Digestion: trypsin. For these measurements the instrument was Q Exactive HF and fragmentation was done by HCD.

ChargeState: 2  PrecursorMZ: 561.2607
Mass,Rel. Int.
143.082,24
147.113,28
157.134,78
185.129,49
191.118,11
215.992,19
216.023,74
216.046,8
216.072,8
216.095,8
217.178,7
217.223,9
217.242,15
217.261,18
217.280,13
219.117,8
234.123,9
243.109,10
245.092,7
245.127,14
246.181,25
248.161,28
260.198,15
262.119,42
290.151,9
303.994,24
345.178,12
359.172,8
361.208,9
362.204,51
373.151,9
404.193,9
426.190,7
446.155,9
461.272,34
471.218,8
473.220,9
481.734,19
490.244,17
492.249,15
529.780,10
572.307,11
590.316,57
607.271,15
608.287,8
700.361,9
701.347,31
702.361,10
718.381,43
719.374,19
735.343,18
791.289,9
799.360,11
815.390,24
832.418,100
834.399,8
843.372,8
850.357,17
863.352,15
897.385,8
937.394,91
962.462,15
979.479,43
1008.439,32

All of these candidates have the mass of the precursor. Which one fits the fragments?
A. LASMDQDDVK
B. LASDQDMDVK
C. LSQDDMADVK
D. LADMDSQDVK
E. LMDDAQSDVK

B
How many b and y ions does each candidate match? 7 for A, 10 for B, 4 for C, 6 for D and 5 for E.

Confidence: high, 99%
What each peak is: {"147.113": "y1", "246.181": "y2", "361.208": "y3", "492.249": "y4", "607.271": "y5", "735.343": "y6", "850.357": "y7", "937.394": "y8", "1008.439": "y9", "185.129": "b2", "157.134": "a2", "446.155": "int SDQD"}
Another precursor seems to contribute: AAFNQEVNTK, charge 2, m/z 561.28; its peaks: b2 143.082, y2 248.161, b3 290.151, y3 362.204, b4 404.193, y4 461.272, y5 590.316, y7 832.418, y8 979.479